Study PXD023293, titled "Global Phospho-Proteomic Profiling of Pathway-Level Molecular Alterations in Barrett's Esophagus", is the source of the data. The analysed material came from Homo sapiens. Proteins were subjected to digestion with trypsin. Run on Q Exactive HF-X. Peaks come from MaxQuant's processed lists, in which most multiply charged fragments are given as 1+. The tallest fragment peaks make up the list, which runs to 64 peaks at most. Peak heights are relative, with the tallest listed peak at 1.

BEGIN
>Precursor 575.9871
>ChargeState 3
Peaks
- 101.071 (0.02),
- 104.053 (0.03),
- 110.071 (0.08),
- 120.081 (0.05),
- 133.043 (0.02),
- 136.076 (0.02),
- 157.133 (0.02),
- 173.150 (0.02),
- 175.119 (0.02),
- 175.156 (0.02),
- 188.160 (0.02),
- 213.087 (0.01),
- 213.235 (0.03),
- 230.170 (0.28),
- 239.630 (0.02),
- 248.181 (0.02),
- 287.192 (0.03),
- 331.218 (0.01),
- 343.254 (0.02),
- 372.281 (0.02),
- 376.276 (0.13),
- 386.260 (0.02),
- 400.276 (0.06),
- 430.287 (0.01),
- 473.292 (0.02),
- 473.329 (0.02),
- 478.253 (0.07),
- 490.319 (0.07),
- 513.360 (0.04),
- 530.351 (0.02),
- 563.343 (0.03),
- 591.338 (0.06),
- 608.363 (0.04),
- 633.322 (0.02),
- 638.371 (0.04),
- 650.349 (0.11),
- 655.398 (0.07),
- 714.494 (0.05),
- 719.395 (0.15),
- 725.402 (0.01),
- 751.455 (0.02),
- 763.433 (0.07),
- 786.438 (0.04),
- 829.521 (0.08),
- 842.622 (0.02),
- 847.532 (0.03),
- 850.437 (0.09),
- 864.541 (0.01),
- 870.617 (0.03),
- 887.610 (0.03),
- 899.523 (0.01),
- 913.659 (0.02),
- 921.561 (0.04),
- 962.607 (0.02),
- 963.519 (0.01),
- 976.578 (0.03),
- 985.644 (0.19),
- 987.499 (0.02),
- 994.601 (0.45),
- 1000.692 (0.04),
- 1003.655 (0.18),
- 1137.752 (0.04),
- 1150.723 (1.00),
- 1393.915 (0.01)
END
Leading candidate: [TMT6plex]-TM[Oxidation]LQMILC[Carbamidomethyl]NK[TMT6plex], secure
Theoretical neutral mass: 1724.9393 Da
Precursor mass error: +0.1 ppm
Intensity explained: 31%
Protein's organism: Homo sapiens
Explained peaks:
| m/z | ion |
|---|---|
| 376.276 | y_1 |
| 490.319 | y_2 |
| 650.349 | y_3 |
| 763.433 | y_4 |
| 331.218 | b_1 |
| 478.253 | b_2 |
| 591.338 | b_3 |
| 719.395 | b_4 |
| 850.437 | b_5 |
| 963.519 | b_6 |
| 473.292 | y_2-NH3 |
| 633.322 | y_3-NH3 |
| 655.398 | b_4-CH4SO |
| 786.438 | b_5-CH4SO |
| 899.523 | b_6-CH4SO |
| 563.343 | a_3 |
| 101.071 | immonium Q |
| 104.053 | immonium M |
| 133.043 | immonium C(cam) |
| 230.170 | whole tag |